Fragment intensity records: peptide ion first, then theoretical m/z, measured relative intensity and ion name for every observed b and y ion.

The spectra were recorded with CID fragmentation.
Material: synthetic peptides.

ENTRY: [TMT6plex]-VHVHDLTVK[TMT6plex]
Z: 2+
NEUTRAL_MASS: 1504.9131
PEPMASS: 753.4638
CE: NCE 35
329.24, 0.31 <b1>
345.24, 0.02 <y4++>
376.28, 0.33 <y1>
409.23, 0.01 <b5++>
465.77, 0.03 <b6++>
466.30, 0.61 <b2>
471.28, 0.05 <y6++>
475.34, 0.17 <y2>
520.82, 0.03 <y7++>
565.37, 0.57 <b3>
576.39, 0.29 <y3>
589.35, 0.21 <y8++>
689.48, 1.00 <y4>
702.42, 0.25 <b4>
804.50, 0.36 <y5>
817.45, 0.77 <b5>
930.54, 0.14 <b6>
941.56, 0.99 <y6>
1031.58, 0.06 <b7>
1040.63, 0.32 <y7>
1130.65, 0.10 <b8>
1177.69, 0.41 <y8>

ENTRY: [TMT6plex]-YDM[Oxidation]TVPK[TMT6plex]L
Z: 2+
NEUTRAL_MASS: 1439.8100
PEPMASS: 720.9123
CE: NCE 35
393.23, 0.12 <b1>
393.77, 0.03 <y5++>
489.36, 0.03 <y2>
508.26, 0.77 <b2>
586.41, 1.00 <y3>
655.30, 0.40 <b3>
685.48, 0.16 <y4>
756.34, 0.12 <b4>
786.53, 0.08 <y5>
855.41, 0.49 <b5>
933.56, 0.36 <y6>
1048.59, 0.09 <y7>

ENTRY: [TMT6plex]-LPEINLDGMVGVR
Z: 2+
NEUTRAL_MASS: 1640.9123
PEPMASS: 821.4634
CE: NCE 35
331.21, 0.03 <y3>
343.25, 0.37 <b1>
430.28, 0.01 <y4>
569.35, 0.14 <b3>
618.34, 0.94 <y6>
650.34, 0.04 <y12++>
682.43, 0.08 <b4>
733.37, 0.07 <y7>
796.48, 0.07 <b5>
846.45, 0.04 <y8>
909.56, 0.03 <b6>
960.49, 0.12 <y9>
1024.59, 0.55 <b7>
1073.58, 0.13 <y10>
1081.61, 0.02 <b8>
1202.62, 0.03 <y11>
1212.65, 0.05 <b9>
1299.67, 1.00 <y12>
1311.72, 0.03 <b10>
1368.74, 0.02 <b11>
1467.81, 0.04 <b12>

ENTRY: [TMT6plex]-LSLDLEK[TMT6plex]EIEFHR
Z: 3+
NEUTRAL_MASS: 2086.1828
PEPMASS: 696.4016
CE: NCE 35
230.13, 0.29 <y3++>
312.18, 0.05 <y2>
343.25, 0.19 <b1>
430.29, 0.06 <b2>
459.25, 0.24 <y3>
543.37, 0.11 <b3>
588.29, 0.13 <y4>
594.34, 0.35 <y7++>
629.39, 0.27 <b7++>
658.40, 0.79 <b4>
701.37, 0.10 <y5>
715.40, 1.00 <y9++>
750.46, 0.11 <b9++>
771.48, 0.21 <b5>
772.92, 0.14 <y10++>
814.98, 0.68 <b10++>
829.46, 0.10 <y11++>
830.42, 0.08 <y6>
872.98, 0.30 <y12++>
888.51, 0.27 <b11++>
900.52, 0.16 <b6>
957.04, 0.63 <b12++>
1776.02, 0.02 <b11>

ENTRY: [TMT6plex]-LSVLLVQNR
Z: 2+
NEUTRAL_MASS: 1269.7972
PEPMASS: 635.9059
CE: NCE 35
258.65, 0.01 <y4++>
289.16, 0.04 <y2>
315.19, 0.24 <y5++>
343.25, 0.41 <b1>
371.73, 0.02 <y6++>
417.22, 0.11 <y3>
421.27, 0.02 <y7++>
430.29, 0.28 <b2>
464.78, 0.15 <y8++>
516.29, 0.25 <y4>
529.35, 0.46 <b3>
629.37, 0.25 <y5>
642.44, 0.46 <b4>
742.46, 0.47 <y6>
755.52, 0.69 <b5>
841.53, 0.25 <y7>
854.59, 0.43 <b6>
928.56, 1.00 <y8>
982.65, 0.17 <b7>
1096.69, 0.10 <b8>

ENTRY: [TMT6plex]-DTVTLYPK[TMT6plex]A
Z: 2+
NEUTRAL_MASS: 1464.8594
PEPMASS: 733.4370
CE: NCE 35
345.20, 0.15 <b1>
446.24, 0.18 <b2>
447.31, 0.05 <y2>
544.37, 1.00 <y3>
545.31, 0.32 <b3>
646.36, 0.29 <b4>
688.91, 0.31 <b8++>
707.43, 0.52 <y4>
759.45, 0.47 <b5>
820.51, 0.18 <y5>
921.56, 0.41 <y6>
922.51, 0.75 <b6>
1019.56, 0.02 <b7>
1020.63, 0.13 <y7>
1121.68, 0.15 <y8>